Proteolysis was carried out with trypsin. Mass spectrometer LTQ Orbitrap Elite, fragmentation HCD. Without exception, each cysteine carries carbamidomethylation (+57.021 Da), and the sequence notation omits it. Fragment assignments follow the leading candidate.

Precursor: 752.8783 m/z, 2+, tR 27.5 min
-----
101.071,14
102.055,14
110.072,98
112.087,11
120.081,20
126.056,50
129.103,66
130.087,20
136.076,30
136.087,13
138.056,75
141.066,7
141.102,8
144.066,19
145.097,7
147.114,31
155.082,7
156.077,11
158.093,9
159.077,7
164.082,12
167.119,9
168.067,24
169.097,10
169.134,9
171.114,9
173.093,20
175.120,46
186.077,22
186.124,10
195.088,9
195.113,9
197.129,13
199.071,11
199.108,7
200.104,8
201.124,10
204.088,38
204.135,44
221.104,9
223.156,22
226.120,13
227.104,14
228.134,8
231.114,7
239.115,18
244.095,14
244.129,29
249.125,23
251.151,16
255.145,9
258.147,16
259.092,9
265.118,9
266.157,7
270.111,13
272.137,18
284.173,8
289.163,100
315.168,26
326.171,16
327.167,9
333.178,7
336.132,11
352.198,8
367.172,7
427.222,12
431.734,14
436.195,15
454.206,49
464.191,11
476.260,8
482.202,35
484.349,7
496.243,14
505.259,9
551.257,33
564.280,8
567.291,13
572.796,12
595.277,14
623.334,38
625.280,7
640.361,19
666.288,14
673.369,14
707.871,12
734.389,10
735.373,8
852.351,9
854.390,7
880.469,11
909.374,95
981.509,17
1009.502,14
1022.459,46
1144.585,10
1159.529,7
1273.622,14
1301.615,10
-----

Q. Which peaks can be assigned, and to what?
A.
129.103: y1-H2O
204.135: y2
623.334: b5
147.114: y1
136.076: immonium Y
315.168: y3-H2O
120.081: immonium F
130.087: y1-NH3
1273.622: a10
102.055: immonium E
1009.502: b8
431.734: b7-H2O 2+
496.243: y4
112.087: immonium R-NH3
880.469: b7
186.124: y2-H2O
734.389: b6-NH3
1301.615: b10
505.259: b8 2+
476.260: b4
333.178: y3
625.280: y5

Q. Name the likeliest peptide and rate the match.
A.
1. RFTAFKEEYEGK | 99%

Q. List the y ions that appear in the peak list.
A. y1, y2, y3, y4 and y5.

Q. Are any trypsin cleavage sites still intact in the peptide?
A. Yes, 2: after R1 and K6.